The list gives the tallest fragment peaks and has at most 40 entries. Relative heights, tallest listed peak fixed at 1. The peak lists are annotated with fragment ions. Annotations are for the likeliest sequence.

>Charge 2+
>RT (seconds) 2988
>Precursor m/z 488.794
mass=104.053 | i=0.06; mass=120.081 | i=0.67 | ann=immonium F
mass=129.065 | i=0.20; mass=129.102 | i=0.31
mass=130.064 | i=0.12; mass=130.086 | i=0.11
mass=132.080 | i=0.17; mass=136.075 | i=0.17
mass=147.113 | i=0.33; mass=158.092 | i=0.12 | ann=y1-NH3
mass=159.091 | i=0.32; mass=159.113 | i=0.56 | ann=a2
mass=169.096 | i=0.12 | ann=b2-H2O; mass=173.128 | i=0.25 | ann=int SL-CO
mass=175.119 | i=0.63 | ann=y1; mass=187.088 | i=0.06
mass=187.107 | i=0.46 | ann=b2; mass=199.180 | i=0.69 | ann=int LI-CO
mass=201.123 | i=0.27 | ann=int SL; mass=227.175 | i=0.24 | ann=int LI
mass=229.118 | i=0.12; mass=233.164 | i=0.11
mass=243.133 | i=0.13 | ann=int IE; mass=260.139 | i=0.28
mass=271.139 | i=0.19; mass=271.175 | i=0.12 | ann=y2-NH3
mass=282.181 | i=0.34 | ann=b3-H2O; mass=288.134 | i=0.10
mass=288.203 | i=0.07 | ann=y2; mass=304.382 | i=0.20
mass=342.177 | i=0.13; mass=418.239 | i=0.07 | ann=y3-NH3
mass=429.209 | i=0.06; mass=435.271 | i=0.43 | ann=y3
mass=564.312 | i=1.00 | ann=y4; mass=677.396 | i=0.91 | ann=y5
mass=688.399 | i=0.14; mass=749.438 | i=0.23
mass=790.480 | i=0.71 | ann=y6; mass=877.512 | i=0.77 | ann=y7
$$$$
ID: VSLIEFLR - 0.99
Monoisotopic mass: 975.5753 Da
Intensity explained: 71%
Bond coverage: 7 of 7
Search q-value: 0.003
Measured neutral mass: 975.573 Da
Residues the ladder does not order: none

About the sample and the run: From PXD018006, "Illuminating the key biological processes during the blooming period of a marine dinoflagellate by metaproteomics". The sample was taken from Prorocentrum donghaiense. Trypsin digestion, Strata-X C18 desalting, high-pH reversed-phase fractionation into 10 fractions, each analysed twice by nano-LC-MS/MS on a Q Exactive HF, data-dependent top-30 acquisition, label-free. Enzyme used for proteolysis: trypsin. Tandem mass spectra were obtained on Q Exactive HF by means of HCD fragmentation.